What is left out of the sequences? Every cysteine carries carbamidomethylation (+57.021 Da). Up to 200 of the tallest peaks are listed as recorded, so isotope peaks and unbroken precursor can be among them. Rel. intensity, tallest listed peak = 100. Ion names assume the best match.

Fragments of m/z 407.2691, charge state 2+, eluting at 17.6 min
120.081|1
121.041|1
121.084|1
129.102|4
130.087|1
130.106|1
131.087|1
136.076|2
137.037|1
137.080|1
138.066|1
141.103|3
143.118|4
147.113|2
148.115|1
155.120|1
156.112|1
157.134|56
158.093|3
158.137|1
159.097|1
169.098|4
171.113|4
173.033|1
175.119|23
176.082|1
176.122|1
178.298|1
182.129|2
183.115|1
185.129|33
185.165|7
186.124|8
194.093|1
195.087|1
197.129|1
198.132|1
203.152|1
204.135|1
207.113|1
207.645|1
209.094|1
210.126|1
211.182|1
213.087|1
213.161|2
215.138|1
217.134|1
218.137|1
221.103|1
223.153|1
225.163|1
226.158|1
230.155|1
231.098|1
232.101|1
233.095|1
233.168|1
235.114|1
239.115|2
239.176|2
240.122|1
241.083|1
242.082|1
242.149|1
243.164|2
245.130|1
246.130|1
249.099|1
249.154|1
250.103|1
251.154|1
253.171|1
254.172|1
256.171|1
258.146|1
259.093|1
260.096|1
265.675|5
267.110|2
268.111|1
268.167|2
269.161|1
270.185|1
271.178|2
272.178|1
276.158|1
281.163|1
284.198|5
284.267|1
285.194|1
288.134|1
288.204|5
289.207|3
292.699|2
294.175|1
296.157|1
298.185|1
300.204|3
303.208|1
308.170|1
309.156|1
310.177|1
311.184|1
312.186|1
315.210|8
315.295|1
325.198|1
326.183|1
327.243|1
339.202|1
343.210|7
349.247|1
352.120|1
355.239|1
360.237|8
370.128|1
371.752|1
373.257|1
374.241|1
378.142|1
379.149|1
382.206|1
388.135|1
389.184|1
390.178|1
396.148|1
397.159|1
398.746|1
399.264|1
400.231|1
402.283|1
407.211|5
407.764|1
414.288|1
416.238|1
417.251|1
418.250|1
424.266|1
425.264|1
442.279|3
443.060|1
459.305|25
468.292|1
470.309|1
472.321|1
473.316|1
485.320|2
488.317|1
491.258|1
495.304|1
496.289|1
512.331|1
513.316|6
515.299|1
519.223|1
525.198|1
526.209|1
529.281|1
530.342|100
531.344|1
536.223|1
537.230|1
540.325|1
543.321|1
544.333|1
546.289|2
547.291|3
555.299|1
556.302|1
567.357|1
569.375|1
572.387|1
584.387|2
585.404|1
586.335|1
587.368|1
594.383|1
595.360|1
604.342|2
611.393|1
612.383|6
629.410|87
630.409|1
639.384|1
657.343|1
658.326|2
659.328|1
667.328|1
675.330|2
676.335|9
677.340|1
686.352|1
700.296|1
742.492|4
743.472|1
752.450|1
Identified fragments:
530.34  y(4)
629.41  y(5)
157.13  a(2)
185.13  b(2)
175.12  y(1)
315.21  y(5)++
185.17  LV-CO internal
513.32  y(4)-NH3
612.38  y(5)-NH3
284.20  b(3)
265.68  y(4)++
742.49  y(6)
158.09  y(1)-NH3
213.16  LV internal
531.34  y(4) isotope
371.75  y(6)++
630.41  y(5) isotope
176.12  y(1) isotope
159.10  y(1)-NH3 isotope
512.33  y(4)-H2O
400.23  y(3)-NH3
158.14  a(2) isotope
Best candidate: ALVLKNR (uncertain, 50%); another sequence or form (uncertain, 50%)

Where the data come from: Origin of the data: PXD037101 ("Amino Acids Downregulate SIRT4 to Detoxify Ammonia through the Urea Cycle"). Taxonomy: Mus musculus. Sample conditions: material: liver; extract: carbamyl-lysine peptide immunoenrichment. Protease: trypsin. The fragmentation method was HCD, and the measurements were made on Orbitrap Fusion Lumos.